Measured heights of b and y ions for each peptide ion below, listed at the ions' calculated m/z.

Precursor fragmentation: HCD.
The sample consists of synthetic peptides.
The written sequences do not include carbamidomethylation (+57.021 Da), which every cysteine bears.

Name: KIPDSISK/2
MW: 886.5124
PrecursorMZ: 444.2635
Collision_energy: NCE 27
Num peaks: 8
147.113 2 y1+
234.145 3 y2+
242.186 10 b2+
323.674 6 y6++
434.261 6 y4+
549.288 2 y5+
646.341 100 y6+
759.425 8 y7+

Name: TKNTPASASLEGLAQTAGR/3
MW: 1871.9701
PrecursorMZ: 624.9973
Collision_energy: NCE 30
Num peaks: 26
175.119 7 y1+
230.150 3 b2+
232.140 15 y2+
302.164 3 y6++
303.178 13 y3+
344.193 3 b3+
386.203 2 b8++
404.225 35 y4+
429.719 3 b9++
445.241 9 b4+
451.738 3 y9++
532.284 56 y5+
579.293 3 b12++
603.321 100 y6+
613.330 4 b6+
700.362 3 b7+
716.405 15 y7+
771.400 8 b8+
773.426 88 y8+
858.432 22 b9+
902.469 52 y9+
971.516 12 b10+
1015.553 8 y10+
1100.558 4 b11+
1102.585 4 y11+
1157.580 18 b12+

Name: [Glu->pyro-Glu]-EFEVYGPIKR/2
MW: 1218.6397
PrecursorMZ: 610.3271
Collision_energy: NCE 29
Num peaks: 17
175.119 12 y1+
259.108 21 b2+
285.690 4 y5++
303.214 6 y2+
367.221 26 y6++
388.150 67 b3+
416.298 1 y3+
416.756 24 y7++
481.277 9 y8++
487.219 35 b4+
513.351 21 y4+
570.372 94 y5+
650.282 3 b5+
707.304 3 b6+
733.436 100 y6+
832.504 13 y7+
961.547 3 y8+

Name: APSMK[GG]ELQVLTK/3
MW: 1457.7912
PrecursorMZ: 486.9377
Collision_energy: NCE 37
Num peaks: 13
147.113 66 y1+
169.097 29 b2+
248.160 100 y2+
256.129 19 b3+
361.245 64 y3+
460.313 56 y4+
536.822 8 y8++
588.372 36 y5+
701.456 27 y6+
758.350 11 b6+
830.498 31 y7+
871.434 10 b7+
1072.636 8 y8+

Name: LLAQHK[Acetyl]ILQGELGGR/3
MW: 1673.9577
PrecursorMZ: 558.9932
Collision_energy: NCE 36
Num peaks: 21
175.119 10 y1+
227.175 20 b2+
232.140 2 y2+
289.162 27 y3+
367.221 9 b6++
402.246 39 y4+
423.763 4 b7++
531.289 14 y5+
563.330 8 b5+
588.310 100 y6+
625.354 21 y11++
716.369 62 y7+
724.902 9 y13++
733.436 56 b6+
781.444 7 y14++
829.453 43 y8+
846.520 34 b7+
942.537 28 y9+
959.604 11 b8+
1112.642 20 y10+
1249.701 7 y11+

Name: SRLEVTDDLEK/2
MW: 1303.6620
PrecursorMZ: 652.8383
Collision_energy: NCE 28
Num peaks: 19
147.113 41 y1+
244.140 5 b2+
276.155 25 y2+
389.239 27 y3+
458.722 9 b8++
486.267 10 b4+
504.266 29 y4+
515.264 4 b9++
585.336 10 b5+
619.293 4 y5+
686.383 6 b6+
720.341 8 y6+
801.410 42 b7+
819.409 7 y7+
916.437 100 b8+
948.452 4 y8+
1029.521 48 b9+
1061.536 10 y9+
1158.564 71 b10+